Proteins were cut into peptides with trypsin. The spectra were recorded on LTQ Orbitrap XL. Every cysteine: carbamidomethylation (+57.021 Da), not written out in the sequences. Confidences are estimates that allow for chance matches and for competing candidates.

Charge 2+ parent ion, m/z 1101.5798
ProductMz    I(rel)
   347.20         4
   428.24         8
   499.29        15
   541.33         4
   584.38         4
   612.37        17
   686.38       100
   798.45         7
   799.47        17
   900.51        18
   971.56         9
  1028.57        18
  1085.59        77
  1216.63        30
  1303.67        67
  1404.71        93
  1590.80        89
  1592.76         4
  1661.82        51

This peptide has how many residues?
Its length is 22 residues.

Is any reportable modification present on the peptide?
Modifications to report: none.

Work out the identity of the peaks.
[(347.20, "y3"), (428.24, "b5"), (541.33, "b6"), (612.37, "b7"), (686.38, "y6"), (798.45, "b8"), (799.47, "y7"), (900.51, "y8"), (971.56, "y9"), (1028.57, "y10"), (1085.59, "y11"), (1216.63, "y12"), (1303.67, "y13"), (1404.71, "y14"), (1590.80, "y15"), (1661.82, "y16")]

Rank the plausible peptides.
GVITGLAWTSMGGATLPIEATR, near certain, 99%

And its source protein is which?
Lon protease (lon-I, Q88MX5), residues 629 to 650.